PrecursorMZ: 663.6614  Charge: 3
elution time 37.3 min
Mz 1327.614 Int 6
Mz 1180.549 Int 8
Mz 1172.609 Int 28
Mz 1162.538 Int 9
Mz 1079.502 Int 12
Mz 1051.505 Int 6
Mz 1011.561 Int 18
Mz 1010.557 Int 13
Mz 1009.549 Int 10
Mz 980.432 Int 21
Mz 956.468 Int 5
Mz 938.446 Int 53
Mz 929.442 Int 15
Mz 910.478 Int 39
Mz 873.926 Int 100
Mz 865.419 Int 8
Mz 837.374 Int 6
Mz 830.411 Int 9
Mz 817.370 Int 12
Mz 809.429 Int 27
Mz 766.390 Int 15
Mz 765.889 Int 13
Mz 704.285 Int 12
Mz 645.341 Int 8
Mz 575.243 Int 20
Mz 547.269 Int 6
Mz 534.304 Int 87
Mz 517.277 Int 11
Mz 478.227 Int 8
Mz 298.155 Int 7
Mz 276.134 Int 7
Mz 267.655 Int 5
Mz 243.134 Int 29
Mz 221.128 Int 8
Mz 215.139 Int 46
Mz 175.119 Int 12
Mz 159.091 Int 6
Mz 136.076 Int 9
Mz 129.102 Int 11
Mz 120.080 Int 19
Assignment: IESESRNYVTFEPYVR
Probability: 90%
Formula: C89H133N23O29 | Monoisotopic mass: 1987.9640 Da | Mass error: -0.8 ppm | Intensity explained: 61% | Bonds covered: 6 of 15 | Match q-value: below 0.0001 | Neutral mass: 1987.962 Da
Marked peaks:
120.080: imm F
136.076: imm Y
175.119: y1
215.139: a2
243.134: b2
267.655: y4 2+
478.227: int NYVT
517.277: y4-NH3
534.304: y4
645.341: y5-H2O
765.889: y12 2+
766.390: y12 2+ isotope
830.411: y13 2+
865.419: y14-NH3 2+
873.926: y14 2+
929.442: y15-H2O 2+
938.446: y15 2+
1162.538: b10-NH3

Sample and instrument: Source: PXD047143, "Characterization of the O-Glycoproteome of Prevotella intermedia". Organism: Prevotella intermedia ATCC 25611 = DSM 20706. Recorded for this sample: strain: ATCC 25611. enzyme=trypsin. What were the spectra measured on? Orbitrap Fusion Lumos.